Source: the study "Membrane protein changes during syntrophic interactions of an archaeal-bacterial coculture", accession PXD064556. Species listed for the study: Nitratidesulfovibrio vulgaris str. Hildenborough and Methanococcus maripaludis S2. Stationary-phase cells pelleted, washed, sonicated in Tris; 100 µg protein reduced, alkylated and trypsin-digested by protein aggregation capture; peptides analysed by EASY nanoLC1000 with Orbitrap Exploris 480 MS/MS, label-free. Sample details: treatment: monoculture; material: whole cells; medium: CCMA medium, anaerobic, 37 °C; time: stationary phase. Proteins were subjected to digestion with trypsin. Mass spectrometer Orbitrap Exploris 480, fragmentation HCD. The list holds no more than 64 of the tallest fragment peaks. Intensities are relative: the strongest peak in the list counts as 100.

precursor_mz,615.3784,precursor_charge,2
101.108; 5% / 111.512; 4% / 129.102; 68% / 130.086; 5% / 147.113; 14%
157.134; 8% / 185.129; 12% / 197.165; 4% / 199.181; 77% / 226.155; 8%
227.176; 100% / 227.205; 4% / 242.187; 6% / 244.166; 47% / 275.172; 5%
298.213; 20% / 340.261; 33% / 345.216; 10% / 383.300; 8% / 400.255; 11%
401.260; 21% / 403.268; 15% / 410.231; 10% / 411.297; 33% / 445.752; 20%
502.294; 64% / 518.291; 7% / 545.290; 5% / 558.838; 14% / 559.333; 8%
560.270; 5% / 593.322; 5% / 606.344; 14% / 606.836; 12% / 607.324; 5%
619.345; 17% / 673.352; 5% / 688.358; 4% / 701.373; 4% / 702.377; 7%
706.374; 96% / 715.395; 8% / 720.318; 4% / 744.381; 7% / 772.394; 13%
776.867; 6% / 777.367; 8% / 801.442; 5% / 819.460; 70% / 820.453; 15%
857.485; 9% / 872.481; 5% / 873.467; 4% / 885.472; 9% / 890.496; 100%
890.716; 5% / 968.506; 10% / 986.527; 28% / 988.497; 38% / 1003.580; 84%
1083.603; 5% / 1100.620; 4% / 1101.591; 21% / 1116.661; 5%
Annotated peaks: y1 +K = 147.11, y2 +Q = 275.17, y3 +K = 403.27, y4 +D = 518.29, y5 +T = 619.35, y6 +S = 706.37, y7 +I = 819.46, y7(2+) = 410.23, y8 +A = 890.50, y8(2+) = 445.75, y9 +L = 1003.58, y9(2+) = 502.29, y10 +L = 1116.66, y10(2+) = 558.84, b2 +LL = 227.18, b3 +L = 340.26, b4 +A = 411.30, y1-18 = 129.10, y1-17 = 130.09, y6-18 = 688.36, y7-18 = 801.44, y8-18 = 872.48, y8-17 = 873.47, a2 = 199.18, a4 = 383.30, int LA-28 = 157.13, int LA = 185.13, int LLA = 298.21, K immonium = 101.11
Plausible peptides:
  LLLAISTDKQK (0.99)
Chemical formula: C55H100N14O17; Calculated mass: 1228.7391 Da; Share of listed intensity explained: 71%; Cleavages seen: 10 of 10; Taxon: Methanococcus maripaludis; Order taken from the database: none